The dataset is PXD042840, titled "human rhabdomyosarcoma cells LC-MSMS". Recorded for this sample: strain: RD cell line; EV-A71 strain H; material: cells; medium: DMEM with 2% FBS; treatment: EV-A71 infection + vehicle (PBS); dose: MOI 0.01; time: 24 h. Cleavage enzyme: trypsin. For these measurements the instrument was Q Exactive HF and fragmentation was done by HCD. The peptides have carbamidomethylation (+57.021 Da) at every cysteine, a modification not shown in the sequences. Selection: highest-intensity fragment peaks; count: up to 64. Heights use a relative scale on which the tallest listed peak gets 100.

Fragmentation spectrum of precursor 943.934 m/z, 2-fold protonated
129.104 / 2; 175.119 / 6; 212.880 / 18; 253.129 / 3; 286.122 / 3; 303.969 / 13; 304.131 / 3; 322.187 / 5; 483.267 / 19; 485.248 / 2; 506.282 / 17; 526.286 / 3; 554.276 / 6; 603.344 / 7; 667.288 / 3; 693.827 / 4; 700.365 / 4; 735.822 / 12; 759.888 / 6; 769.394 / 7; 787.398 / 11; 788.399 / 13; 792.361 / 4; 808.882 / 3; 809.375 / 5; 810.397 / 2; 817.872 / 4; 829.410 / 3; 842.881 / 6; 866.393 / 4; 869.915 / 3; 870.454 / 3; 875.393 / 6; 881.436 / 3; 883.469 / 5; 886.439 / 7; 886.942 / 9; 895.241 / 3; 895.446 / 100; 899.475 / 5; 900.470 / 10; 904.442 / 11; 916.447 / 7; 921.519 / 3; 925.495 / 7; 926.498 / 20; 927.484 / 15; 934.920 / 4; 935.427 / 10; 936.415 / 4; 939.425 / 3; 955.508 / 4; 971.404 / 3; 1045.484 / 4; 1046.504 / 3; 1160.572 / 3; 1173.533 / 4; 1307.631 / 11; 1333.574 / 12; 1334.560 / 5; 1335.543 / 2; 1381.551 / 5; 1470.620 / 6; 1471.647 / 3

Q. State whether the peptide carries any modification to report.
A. Negative.

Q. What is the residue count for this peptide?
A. Its length is 16 residues.

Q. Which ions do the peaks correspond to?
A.
ion	m/z
y2	253.129
y4	506.282
y6	700.365
y7	829.410
y8	916.447
y9	1045.484
y10	1173.533
y11	1333.574
y11++	667.288
y12	1470.620
y12++	735.822
y13++	792.361
y14++	842.881
b3	304.131
b5	554.276
b8	971.404
b12	1381.551
b14++	817.872
b15++	866.393
b3-H2O	286.122
precursor-H2O++	934.920
precursor-NH3++	935.427

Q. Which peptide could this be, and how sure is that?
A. MATLHCQESEGHPRPH 0.90

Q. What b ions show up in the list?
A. b3, b5, b8, b12, b14 and b15.

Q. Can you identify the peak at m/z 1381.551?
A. That's b12 at m/z 1381.551, in other words the first 12 residues (MATLHCQESEGH), charge 1+.

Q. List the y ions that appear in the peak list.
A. y2, y4, y6, y7, y8, y9, y10, y11, y12, y13 and y14.